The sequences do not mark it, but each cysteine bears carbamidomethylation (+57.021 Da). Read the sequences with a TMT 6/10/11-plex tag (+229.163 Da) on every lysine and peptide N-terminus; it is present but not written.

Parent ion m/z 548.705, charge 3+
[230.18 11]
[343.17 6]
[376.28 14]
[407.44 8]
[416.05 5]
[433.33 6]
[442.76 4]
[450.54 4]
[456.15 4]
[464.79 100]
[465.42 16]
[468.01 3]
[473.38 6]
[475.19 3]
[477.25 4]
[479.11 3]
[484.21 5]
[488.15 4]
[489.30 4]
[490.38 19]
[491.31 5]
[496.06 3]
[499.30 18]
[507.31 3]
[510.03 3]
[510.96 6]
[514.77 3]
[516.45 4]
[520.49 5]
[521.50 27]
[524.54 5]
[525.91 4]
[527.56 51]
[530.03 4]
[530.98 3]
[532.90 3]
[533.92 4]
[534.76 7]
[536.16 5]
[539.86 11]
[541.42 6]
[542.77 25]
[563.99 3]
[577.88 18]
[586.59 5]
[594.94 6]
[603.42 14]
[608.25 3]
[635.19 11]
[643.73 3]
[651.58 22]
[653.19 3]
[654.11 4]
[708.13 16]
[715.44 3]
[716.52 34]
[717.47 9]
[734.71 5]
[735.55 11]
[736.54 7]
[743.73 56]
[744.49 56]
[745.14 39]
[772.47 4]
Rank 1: LLKDLINK
Probability correct: 99%
Also possible: none
Mods: only the fixed ones
Formula: C68[13C]12H141N14[15N]3O18
Theoretical neutral mass: 1643.0954 Da
Bond coverage: 5 of 7
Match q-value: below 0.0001
Organism: Rattus norvegicus
Measured neutral mass: 1643.093 Da
Annotation: {"376.28": "y1", "490.38": "y2", "603.42": "y3", "716.52": "y4", "651.58": "y7 2+", "343.17": "b1", "464.79": "b4 2+", "521.50": "b5 2+", "577.88": "b6 2+", "635.19": "b7 2+", "407.44": "b3 2+ or y5-H2O 2+", "542.77": "precursor-H2O 3+", "491.31": "y2 isotope", "717.47": "y4 isotope"}

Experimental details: Material from Rattus norvegicus was analysed. Sample conditions: strain: Han Wistar (RjHan:WI); time: 12 weeks on diet; diet: CDAA and CSAA animals mixed in one TMT plex. The enzyme used for digestion was trypsin. The instrument in this experiment was Orbitrap Fusion Lumos; ions were fragmented by CID. Fragment masses are of low resolution, good to about 0.5 m/z.